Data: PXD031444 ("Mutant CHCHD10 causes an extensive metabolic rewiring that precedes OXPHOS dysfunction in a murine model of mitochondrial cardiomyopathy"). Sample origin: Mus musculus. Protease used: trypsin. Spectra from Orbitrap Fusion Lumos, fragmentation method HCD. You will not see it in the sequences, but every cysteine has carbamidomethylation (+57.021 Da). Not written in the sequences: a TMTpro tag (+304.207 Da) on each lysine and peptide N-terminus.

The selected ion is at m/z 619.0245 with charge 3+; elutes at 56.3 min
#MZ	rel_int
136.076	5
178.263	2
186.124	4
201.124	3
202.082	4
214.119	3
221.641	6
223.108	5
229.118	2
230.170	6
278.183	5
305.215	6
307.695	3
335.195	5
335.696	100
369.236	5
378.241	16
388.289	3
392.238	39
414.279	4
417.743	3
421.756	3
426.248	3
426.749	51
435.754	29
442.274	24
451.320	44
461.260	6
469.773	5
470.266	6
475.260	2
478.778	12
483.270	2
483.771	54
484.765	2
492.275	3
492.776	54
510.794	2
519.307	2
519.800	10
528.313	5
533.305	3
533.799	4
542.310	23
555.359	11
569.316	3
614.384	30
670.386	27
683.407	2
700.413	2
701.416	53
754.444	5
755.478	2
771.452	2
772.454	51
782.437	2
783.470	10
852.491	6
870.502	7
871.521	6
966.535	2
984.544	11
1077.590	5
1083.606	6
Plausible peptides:
  HLDLSNVASYK, 0.99
Mods: only the fixed ones
Formula: C71[13C]14H137N17[15N]4O24
Theoretical neutral mass: 1854.0496 Da
Mass error: +1.1 ppm
Intensity explained: 85%
Measured neutral mass: 1854.052 Da
Stretches of unproven order: none
Identified fragments:
335.70 b3++
492.78 b6++
483.77 b6-H2O++
701.42 y3
426.75 b5-H2O++
772.45 y4
451.32 y1
392.24 b4++
614.38 y2
435.75 b5++
670.39 b3
442.27 b1
542.31 b7++
984.54 b6
555.36 b2
783.47 b4
870.50 b5
1083.61 b7
852.49 b5-H2O
305.22 intact tag
871.52 y5
221.64 b1++
754.44 y4-H2O
136.08 imm Y
278.18 b2++
414.28 a1
202.08 int SN
533.80 b7-NH3++
186.12 int NV-CO
533.31 b7-H2O++
569.32 b8-NH3++
307.70 y2++
201.12 int LS
214.12 int NV
229.12 int LD
683.41 y3-H2O
755.48 a4
966.54 b6-H2O